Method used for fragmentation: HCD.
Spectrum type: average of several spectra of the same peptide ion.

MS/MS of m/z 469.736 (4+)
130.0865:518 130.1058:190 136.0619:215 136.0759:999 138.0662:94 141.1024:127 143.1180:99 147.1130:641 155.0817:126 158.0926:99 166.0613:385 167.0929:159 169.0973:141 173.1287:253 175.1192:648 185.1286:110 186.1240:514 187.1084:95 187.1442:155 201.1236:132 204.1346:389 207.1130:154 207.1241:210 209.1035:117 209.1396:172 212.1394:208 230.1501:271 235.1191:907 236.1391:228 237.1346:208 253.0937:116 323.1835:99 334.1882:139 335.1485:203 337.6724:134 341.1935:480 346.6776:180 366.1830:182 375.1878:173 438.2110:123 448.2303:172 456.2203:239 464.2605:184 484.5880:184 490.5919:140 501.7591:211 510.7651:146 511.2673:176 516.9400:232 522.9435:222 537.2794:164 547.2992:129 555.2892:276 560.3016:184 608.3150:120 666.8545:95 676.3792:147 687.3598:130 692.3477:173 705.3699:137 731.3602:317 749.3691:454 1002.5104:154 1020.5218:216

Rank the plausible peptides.
  TKPH(+79.97)VNVGTIGHVDHGK - 0.99

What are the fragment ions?
y1-NH3 = 130.09, y1 = 147.11, y2-H2O = 186.12, y2-NH3 = 187.11, y2 = 204.13, int(HV-CO) = 209.14, b2-H2O = 212.14, b2 = 230.15, int(HV) = 237.13, int(DH) = 253.09, y3-H2O = 323.18, y6-H2O(2+) = 337.67, y3 = 341.19, y6(2+) = 346.68, y7-H2O(2+) = 366.18, y7(2+) = 375.19, y4-H2O = 438.21, y4 = 456.22, y10-H2O(2+) = 501.76, y10(2+) = 510.77, y10(2+) iso1 = 511.27, y5-H2O = 537.28, y5 = 555.29, y11(2+) = 560.30, y12-H2O(2+) = 608.32, y13(2+) = 666.85, y6 = 692.35, y7-H2O = 731.36, y7 = 749.37, y10-H2O = 1002.51, y10 = 1020.52